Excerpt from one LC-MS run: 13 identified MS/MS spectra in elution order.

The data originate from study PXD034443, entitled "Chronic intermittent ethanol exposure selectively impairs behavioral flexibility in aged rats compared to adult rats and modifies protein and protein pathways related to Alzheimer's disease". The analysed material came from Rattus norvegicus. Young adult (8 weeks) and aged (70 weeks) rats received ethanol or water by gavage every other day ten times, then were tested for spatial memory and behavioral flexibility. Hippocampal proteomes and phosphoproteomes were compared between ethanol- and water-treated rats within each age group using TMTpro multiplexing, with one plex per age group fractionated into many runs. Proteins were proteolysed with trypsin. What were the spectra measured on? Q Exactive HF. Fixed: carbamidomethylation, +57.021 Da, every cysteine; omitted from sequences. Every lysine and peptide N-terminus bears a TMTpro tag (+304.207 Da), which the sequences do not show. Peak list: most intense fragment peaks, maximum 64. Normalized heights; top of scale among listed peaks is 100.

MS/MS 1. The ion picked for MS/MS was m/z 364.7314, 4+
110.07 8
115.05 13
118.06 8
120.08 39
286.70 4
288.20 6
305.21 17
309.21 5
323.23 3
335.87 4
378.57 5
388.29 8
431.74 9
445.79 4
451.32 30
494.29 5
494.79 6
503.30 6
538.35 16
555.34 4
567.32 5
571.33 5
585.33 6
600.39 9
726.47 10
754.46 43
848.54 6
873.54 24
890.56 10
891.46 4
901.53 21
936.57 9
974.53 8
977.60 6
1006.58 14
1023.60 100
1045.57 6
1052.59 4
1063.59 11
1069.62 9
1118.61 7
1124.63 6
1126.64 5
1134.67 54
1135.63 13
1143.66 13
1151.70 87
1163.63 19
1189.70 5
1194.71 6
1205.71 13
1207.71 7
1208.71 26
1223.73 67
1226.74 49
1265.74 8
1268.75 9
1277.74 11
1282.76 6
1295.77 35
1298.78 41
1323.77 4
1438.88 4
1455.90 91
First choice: RRPGFSK
Probability: 0.95
Molecular formula: C53[13C]14H112N16[15N]4O15 | Error: -0.1 ppm | Cleavages seen: 3 of 6 | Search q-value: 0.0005 | From protein: F-box protein 41 (Fbxo41, A0A0G2K9A9) | Position in protein: 857-863 | Order taken from the database: R1-R2, P3-F5
Assignments: 451.32 y1, 538.35 y2, 309.21 b2++, 503.30 b6++, 335.87 b6+++, 600.39 b2-NH3, 754.46 b4-NH3, 901.53 b5-NH3, 494.79 b6-NH3++, 1455.90 parent, 120.08 imm F, 305.21 intact tag

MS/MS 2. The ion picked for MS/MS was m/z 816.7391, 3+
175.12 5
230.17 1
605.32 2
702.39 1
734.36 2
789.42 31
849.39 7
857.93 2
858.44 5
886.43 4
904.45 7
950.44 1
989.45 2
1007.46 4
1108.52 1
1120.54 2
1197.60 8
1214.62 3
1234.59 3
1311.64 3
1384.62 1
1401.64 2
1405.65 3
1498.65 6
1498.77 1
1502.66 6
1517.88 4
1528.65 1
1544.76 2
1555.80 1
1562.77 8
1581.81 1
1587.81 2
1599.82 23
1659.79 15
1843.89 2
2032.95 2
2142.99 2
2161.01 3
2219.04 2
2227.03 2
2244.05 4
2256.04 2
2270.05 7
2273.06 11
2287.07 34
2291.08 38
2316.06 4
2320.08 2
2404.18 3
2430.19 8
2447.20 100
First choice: GNEEDTGLNPGRDSATNQIR
Probability: 0.99
Molecular formula: C92[13C]7H163N31[15N]2O39 | Error: -0.3 ppm | Cleavages seen: 13 of 19 | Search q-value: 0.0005 | From protein: Receptor-type tyrosine-protein phosphatase zeta (Ptprz1, Q62656) | Position in protein: 436-455 | Order taken from the database: G1-E3, P10-R12, A15-N17
Assignments: 175.12 y1, 702.39 y6, 789.42 y7, 904.45 y8, 1214.62 y11, 1498.77 y14, 1599.82 y15, 857.93 y16++, 1843.89 y17, 605.32 b3, 734.36 b4, 849.39 b5, 950.44 b6, 1007.46 b7, 1120.54 b8, 1234.59 b9, 1544.76 b12, 1659.79 b13, 2032.95 b17, 2161.01 b18, 886.43 y8-H2O, 1197.60 y11-NH3, 1311.64 y12-NH3, 1581.81 y15-H2O, 989.45 b7-H2O, 2142.99 b18-H2O

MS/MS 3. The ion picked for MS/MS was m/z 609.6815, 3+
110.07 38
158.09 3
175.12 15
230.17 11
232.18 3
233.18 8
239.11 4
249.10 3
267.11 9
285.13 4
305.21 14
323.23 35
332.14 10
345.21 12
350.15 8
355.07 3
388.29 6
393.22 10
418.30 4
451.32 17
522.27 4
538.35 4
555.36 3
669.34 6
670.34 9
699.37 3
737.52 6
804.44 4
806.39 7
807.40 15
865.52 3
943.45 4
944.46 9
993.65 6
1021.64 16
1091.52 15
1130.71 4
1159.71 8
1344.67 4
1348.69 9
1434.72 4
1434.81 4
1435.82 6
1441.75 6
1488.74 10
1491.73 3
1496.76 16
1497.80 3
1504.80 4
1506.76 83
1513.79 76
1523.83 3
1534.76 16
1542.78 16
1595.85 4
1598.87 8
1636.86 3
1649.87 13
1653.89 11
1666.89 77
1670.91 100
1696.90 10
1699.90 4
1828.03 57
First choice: KFHHFEAFR
Probability: 0.90
Molecular formula: C75[13C]14H129N19[15N]4O18 | Error: -0.6 ppm | Cleavages seen: 7 of 8 | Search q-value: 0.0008 | Order taken from the database: A7-F8
Assignments: 175.12 y1, 393.22 y3, 522.27 y4, 669.34 y5, 806.39 y6, 943.45 y7, 737.52 b1, 1021.64 b3, 1434.81 b6, 158.09 y1-NH3, 993.65 a3, 110.07 imm H, 305.21 intact tag, 1435.82 b6 M+1

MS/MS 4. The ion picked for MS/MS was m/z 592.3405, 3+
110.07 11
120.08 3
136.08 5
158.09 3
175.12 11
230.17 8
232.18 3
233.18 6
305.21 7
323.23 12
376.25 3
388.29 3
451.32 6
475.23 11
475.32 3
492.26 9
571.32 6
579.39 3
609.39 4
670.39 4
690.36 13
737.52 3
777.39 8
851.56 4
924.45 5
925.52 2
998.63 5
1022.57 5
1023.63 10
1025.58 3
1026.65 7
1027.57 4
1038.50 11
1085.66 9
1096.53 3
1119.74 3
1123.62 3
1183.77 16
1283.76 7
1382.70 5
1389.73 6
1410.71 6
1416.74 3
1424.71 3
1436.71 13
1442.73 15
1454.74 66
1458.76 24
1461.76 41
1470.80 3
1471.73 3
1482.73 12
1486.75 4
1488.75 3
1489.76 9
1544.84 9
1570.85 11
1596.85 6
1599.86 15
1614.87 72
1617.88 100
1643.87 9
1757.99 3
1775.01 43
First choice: KNFSPTPGYR
Probability: 0.90
Molecular formula: C69[13C]14H129N17[15N]4O21 | Error: -1.5 ppm | Cleavages seen: 6 of 9 | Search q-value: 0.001 | Order taken from the database: P5-T6, P7-Y9
Assignments: 175.12 y1, 492.26 y4, 690.36 y6, 777.39 y7, 924.45 y8, 1038.50 y9, 737.52 b1, 851.56 b2, 998.63 b3, 1085.66 b4, 1283.76 b6, 158.09 y1-NH3, 475.23 y4-NH3, 1775.01 parent, 120.08 imm F, 136.08 imm Y, 305.21 intact tag

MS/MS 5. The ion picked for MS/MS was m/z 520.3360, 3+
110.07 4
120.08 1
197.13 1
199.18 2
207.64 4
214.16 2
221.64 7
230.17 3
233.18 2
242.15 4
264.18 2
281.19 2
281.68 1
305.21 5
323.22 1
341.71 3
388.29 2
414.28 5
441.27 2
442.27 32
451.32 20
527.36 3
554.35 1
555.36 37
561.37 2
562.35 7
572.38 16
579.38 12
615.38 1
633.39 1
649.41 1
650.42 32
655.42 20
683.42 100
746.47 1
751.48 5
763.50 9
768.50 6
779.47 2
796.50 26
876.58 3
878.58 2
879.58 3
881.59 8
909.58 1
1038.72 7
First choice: HLQLIAQK
Probability: 0.99
Molecular formula: C59[13C]14H125N15[15N]4O17 | Error: +0.6 ppm | Cleavages seen: 7 of 7 | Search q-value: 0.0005 | From protein: NACHT and WD repeat domain containing 2 (Nwd2, A0A0G2JZT1) | Position in protein: 748-755 | Order taken from the database: none
Assignments: 451.32 y1, 579.38 y2, 650.42 y3, 763.50 y4, 876.58 y5, 442.27 b1, 221.64 b1++, 555.36 b2, 683.42 b3, 796.50 b4, 909.58 b5, 561.37 y2-H2O, 562.35 y2-NH3, 281.68 y2-NH3++, 633.39 y3-NH3, 746.47 y4-NH3, 779.47 b4-NH3, 414.28 a1, 527.36 a2, 655.42 a3, 768.50 a4, 881.59 a5, 214.16 internal-LQ-CO, 242.15 internal-LQ, 110.07 imm H, 305.21 intact tag

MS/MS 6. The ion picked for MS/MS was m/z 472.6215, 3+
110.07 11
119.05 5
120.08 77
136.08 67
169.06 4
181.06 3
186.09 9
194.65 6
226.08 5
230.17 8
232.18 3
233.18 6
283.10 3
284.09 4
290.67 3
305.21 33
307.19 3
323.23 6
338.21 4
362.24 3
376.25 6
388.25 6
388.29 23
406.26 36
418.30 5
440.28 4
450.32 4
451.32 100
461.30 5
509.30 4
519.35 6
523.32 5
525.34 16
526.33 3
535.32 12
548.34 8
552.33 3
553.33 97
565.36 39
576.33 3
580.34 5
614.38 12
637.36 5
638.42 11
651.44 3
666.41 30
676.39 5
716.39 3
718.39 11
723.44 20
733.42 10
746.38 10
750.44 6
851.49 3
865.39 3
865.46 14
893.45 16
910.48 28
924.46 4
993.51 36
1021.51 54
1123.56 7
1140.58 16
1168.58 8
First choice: TFLGQNK
Probability: 0.99
Molecular formula: C52[13C]14H108N12[15N]4O17 | Error: -0.2 ppm | Cleavages seen: 6 of 6 | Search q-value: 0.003 | From protein: Protein RUFY3 (Rufy3, Q5FVJ0) | Position in protein: 121-127 | Order taken from the database: none
Assignments: 451.32 y1, 565.36 y2, 750.44 y4, 406.26 b1, 553.33 b2, 666.41 b3, 723.44 b4, 851.49 b5, 548.34 y2-NH3, 676.39 y3-NH3, 733.42 y4-NH3, 535.32 b2-H2O, 525.34 a2, 638.42 a3, 186.09 internal-GQ, 120.08 imm F, 305.21 intact tag

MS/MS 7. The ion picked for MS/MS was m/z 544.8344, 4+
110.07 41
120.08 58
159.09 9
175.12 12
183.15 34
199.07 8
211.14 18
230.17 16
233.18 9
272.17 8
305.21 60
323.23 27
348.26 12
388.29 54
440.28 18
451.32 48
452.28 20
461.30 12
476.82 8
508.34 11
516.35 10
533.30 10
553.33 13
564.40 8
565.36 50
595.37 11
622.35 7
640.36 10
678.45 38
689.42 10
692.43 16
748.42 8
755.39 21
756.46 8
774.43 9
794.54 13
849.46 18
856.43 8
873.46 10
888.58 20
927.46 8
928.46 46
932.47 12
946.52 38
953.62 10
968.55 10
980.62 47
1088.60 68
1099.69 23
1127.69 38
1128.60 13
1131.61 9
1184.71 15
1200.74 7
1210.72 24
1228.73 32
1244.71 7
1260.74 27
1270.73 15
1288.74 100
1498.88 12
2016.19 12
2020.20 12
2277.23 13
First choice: FTSDTKPIINK
Probability: 0.99
Molecular formula: C81[13C]21H169N17[15N]6O27 | Error: +0.0 ppm | Cleavages seen: 9 of 10 | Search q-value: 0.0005 | From protein: Nuclear pore complex protein Nup93 (Nup93, Q66HC5) | Position in protein: 601-611 | Order taken from the database: P7-I8
Assignments: 451.32 y1, 565.36 y2, 678.45 y3, 888.58 y5, 452.28 b1, 553.33 b2, 640.36 b3, 755.39 b4, 856.43 b5, 1288.74 b6, 1498.88 b8, 622.35 b3-H2O, 1270.73 b6-H2O, 1260.74 a6, 120.08 imm F, 305.21 intact tag

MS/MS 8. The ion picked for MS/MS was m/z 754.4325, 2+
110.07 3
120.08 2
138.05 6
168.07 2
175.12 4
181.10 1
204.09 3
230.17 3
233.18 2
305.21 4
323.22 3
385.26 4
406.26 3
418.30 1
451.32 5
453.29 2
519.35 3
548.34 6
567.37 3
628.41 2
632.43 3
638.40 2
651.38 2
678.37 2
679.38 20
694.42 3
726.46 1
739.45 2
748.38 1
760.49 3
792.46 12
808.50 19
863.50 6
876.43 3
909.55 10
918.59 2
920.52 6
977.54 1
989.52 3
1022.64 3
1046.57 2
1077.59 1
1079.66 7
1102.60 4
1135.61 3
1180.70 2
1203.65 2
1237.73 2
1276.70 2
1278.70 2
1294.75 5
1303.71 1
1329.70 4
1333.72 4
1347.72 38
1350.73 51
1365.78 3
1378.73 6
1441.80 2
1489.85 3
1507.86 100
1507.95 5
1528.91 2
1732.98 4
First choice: TLIQCLGSVGR
Probability: 0.90
Molecular formula: C58[13C]7H115N17[15N]2O19S | Error: -0.6 ppm | Cleavages seen: 6 of 10 | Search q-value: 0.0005 | From protein: Cullin-associated NEDD8-dissociated protein 2 (Cand2, Q9R0L4) | Position in protein: 274-284 | Order taken from the database: L6-G10
Assignments: 175.12 y1, 748.38 y7, 876.43 y8, 989.52 y9, 1102.60 y10, 406.26 b1, 519.35 b2, 632.43 b3, 760.49 b4, 920.52 b5, 1507.86 parent, 305.21 intact tag

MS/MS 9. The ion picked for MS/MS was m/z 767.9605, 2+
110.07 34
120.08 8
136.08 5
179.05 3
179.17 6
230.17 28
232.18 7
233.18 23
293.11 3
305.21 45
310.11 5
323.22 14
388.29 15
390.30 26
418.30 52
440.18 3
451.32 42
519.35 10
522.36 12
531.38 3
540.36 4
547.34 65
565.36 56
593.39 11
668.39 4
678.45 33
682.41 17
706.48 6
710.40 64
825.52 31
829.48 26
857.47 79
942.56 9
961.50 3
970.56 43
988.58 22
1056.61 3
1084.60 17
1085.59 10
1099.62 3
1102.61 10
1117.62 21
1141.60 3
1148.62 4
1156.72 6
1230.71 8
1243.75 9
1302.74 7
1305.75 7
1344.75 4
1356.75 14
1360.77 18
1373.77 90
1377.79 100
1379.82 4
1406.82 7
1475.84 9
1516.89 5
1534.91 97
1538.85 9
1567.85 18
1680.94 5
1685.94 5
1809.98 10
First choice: LEYFINK
Probability: 0.99
Molecular formula: C61[13C]14H117N11[15N]4O18 | Error: +0.8 ppm | Cleavages seen: 6 of 6 | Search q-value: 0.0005 | From protein: Ryanodine receptor 2 (Ryr2, B0LPN4) | Position in protein: 2709-2715 | Order taken from the database: none
Assignments: 451.32 y1, 565.36 y2, 678.45 y3, 825.52 y4, 988.58 y5, 1117.62 y6, 418.30 b1, 547.34 b2, 710.40 b3, 857.47 b4, 970.56 b5, 1084.60 b6, 1099.62 y6-H2O, 390.30 a1, 519.35 a2, 682.41 a3, 829.48 a4, 942.56 a5, 1056.61 a6, 1534.91 parent, 293.11 internal-EY, 440.18 internal-EYF, 120.08 imm F, 136.08 imm Y, 305.21 intact tag

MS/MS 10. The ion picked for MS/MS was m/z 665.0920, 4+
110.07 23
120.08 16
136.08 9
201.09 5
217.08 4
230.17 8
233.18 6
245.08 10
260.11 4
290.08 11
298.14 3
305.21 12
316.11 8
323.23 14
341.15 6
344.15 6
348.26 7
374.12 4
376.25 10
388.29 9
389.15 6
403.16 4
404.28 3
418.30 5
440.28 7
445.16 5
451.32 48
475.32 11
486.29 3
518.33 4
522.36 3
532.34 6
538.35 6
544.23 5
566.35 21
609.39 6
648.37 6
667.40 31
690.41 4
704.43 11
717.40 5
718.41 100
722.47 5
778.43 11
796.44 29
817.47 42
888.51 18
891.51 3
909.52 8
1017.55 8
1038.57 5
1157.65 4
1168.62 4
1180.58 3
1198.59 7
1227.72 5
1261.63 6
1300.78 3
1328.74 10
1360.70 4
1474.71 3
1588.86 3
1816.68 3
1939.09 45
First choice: AVGDAVAEDEVVCEIETDK
Probability: 0.99
Molecular formula: C100[13C]14H187N23[15N]4O42S | Error: -0.4 ppm | Cleavages seen: 16 of 18 | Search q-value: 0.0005 | From protein: Dihydrolipoyllysine-residue succinyltransferase component of 2-oxoglutarate dehydrogenase complex, mitochondrial (Dlst, Q01205) | Position in protein: 93-111 | Order taken from the database: D4-A5, D9-E10
Assignments: 451.32 y1, 566.35 y2, 667.40 y3, 796.44 y4, 909.52 y5, 1038.57 y6, 1198.59 y7, 376.25 b1, 475.32 b2, 532.34 b3, 718.41 b5, 817.47 b6, 888.51 b7, 1017.55 b8, 1261.63 b10, 1360.70 b11, 778.43 y4-H2O, 891.51 y5-H2O, 1180.58 y7-H2O, 348.26 a1, 690.41 a5, 201.09 internal-AE, 217.08 internal-TD, 245.08 internal-ED, 260.11 internal-VC, 290.08 internal-CE, 316.11 internal-AED, 344.15 internal-DEV, 374.12 internal-EDE, 389.15 internal-VCE, 403.16 internal-CEI, 445.16 internal-AEDE, 305.21 intact tag

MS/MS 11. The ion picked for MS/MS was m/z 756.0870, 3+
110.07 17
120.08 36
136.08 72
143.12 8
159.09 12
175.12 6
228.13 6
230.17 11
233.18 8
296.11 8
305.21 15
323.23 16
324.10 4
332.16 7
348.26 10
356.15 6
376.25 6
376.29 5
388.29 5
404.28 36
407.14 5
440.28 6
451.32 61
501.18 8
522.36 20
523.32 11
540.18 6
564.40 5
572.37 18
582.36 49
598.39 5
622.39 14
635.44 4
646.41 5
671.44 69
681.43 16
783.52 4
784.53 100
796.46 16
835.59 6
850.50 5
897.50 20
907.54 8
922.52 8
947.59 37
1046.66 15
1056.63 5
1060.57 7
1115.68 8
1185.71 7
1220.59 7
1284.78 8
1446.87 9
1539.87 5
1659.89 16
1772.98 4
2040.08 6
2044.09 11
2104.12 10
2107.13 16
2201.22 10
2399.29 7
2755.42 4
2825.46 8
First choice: VPAVLYVCYTDVMK
Probability: 0.99
Molecular formula: C92[13C]14H170N18[15N]4O27S2 | Error: -0.3 ppm | Cleavages seen: 12 of 13 | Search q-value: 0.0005 | Order taken from the database: P2-A3
Assignments: 451.32 y1, 582.36 y2, 681.43 y3, 796.46 y4, 897.50 y5, 1060.57 y6, 1220.59 y7, 404.28 b1, 572.37 b3, 671.44 b4, 784.53 b5, 947.59 b6, 1046.66 b7, 376.29 a1, 296.11 internal-CY-CO, 324.10 internal-CY, 540.18 internal-CYTD, 136.08 imm Y, 305.21 intact tag

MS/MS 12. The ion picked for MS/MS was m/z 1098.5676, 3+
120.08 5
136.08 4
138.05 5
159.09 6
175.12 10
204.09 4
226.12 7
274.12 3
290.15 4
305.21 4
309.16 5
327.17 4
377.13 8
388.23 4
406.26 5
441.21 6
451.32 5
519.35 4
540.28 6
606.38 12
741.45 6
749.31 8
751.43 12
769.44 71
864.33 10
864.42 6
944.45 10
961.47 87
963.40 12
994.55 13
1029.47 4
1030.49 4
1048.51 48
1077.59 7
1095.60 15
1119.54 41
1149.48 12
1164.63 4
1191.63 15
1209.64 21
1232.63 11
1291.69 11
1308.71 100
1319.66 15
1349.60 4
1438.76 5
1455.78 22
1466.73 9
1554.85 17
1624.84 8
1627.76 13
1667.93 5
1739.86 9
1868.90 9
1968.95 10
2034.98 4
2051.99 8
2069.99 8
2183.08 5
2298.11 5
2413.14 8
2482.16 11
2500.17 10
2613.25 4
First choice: TLSYPQTNVFVICFSIASPPSYENVR
Probability: 0.99
Molecular formula: C144[13C]7H230N34[15N]2O44S | Error: +1.4 ppm | Cleavages seen: 20 of 25 | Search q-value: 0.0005 | From protein: Rho-related GTP-binding protein RhoG (Rhog, Q32PX6) | Position in protein: 69-94 | Order taken from the database: P5-Q6, P20-E23, N24-V25
Assignments: 175.12 y1, 388.23 y3, 864.42 y7, 961.47 y8, 1048.51 y9, 1119.54 y10, 1232.63 y11, 1319.66 y12, 1466.73 y13, 406.26 b1, 519.35 b2, 606.38 b3, 769.44 b4, 994.55 b6, 1095.60 b7, 1209.64 b8, 1308.71 b9, 1455.78 b10, 1554.85 b11, 1667.93 b12, 944.45 y8-NH3, 1030.49 y9-H2O, 1968.95 y17-NH3, 751.43 b4-H2O, 1077.59 b7-H2O, 1191.63 b8-H2O, 1291.69 b9-NH3, 1438.76 b10-NH3, 741.45 a4, 226.12 internal-PQ, 274.12 internal-IC, 309.16 internal-PQT-H2O, 327.17 internal-PQT, 441.21 internal-PQTN, 540.28 internal-PQTNV, 120.08 imm F, 136.08 imm Y, 305.21 intact tag

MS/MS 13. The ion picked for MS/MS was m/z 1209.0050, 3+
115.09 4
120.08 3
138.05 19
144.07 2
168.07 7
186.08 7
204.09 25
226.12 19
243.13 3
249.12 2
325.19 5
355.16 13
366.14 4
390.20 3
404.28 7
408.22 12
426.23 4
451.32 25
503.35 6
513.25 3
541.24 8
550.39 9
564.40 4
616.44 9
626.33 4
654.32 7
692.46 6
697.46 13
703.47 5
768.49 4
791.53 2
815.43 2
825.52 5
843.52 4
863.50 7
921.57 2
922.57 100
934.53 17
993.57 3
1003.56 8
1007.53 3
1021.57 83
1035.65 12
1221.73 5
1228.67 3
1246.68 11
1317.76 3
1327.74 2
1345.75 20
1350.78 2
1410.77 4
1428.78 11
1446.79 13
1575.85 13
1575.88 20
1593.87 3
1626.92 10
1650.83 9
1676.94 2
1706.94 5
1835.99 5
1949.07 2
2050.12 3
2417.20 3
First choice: VVLSCASPQVTFLELTPQEWLPGAFVK
Probability: 0.99
Molecular formula: C157[13C]14H268N34[15N]4O45S | Error: +0.3 ppm | Cleavages seen: 24 of 26 | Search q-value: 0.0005 | From protein: Pyridine nucleotide-disulfide oxidoreductase domain-containing protein 2 (Pyroxd2, Q68FT3) | Position in protein: 337-363 | Order taken from the database: P8-Q9, P17-Q18
Assignments: 451.32 y1, 550.39 y2, 697.46 y3, 768.49 y4, 825.52 y5, 922.57 y6, 1035.65 y7, 1221.73 y8, 1350.78 y9, 1575.88 y11, 1676.94 y12, 404.28 b1, 503.35 b2, 616.44 b3, 703.47 b4, 863.50 b5, 934.53 b6, 1021.57 b7, 1246.68 b9, 1345.75 b10, 1446.79 b11, 1593.87 b12, 1706.94 b13, 1835.99 b14, 1949.07 b15, 2050.12 b16, 1003.56 b7-H2O, 1228.67 b9-H2O, 1327.74 b10-H2O, 1428.78 b11-H2O, 1575.85 b12-H2O, 993.57 a7, 1317.76 a10, 226.12 internal-PQ, 243.13 internal-LE, 249.12 internal-TF, 325.19 internal-PQV, 355.16 internal-PQE, 426.23 internal-PQVT, 541.24 internal-PQEW, 654.32 internal-PQEWL, 120.08 imm F